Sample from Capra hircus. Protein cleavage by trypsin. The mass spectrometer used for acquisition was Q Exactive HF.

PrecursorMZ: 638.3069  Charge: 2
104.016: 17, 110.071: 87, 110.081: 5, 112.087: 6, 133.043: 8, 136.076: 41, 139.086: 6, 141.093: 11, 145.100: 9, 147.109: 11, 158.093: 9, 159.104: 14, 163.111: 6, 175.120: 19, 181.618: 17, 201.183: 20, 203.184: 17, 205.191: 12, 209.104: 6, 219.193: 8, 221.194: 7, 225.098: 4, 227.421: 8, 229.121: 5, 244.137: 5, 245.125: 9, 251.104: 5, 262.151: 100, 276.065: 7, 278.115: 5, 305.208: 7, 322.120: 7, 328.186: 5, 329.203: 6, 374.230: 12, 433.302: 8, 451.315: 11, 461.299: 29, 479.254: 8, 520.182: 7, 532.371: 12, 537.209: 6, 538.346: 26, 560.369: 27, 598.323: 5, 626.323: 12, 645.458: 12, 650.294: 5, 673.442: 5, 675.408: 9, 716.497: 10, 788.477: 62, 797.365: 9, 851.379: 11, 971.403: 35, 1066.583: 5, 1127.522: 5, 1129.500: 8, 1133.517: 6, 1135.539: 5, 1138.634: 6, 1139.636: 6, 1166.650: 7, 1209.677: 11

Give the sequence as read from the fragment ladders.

The precursor at m/z 638.3069 with charge 2+ has a neutral mass of 1274.599 Da.

y-ion series, C-terminus onward, starting at 19.018 (water plus a proton):
y1 175.120: +156.102 = R
y2 262.151: +87.031 = S
y4 537.209: +275.058 = a gap, perhaps C(+57.02) + D
y5 650.294: +113.085 = L/I
y6 797.365: +147.071 = F
Taking the last y ion from MH+ leaves 478.24 = a gap, left open

b ladder from the N-terminus, baseline proton = 1.007:
b ion 479.254: +478.247 = a gap, left open
b ion 626.323: +147.069 = F

Combined: [478.247]FL[275.058]SR. These steps give only the mass of each gap. Any L could be I.

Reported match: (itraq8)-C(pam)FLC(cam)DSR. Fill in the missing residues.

Gap 478.247 -> (itraq8)-C(pam) (478.252)
Gap 275.058 -> C(cam)D (275.058)
Its calculated mass is 1274.605 Da, and the precursor gives 1274.599.

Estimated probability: 0.90
Interpreted peaks:
112.087  immonium R-NH3
133.043  immonium C(cam)
158.093  y1-NH3
175.120  y1
244.137  y2-H2O
245.125  y2-NH3
262.151  y2
479.254  b1
520.182  y4-NH3
537.209  y4
598.323  a2
626.323  b2
650.294  y5
797.365  y6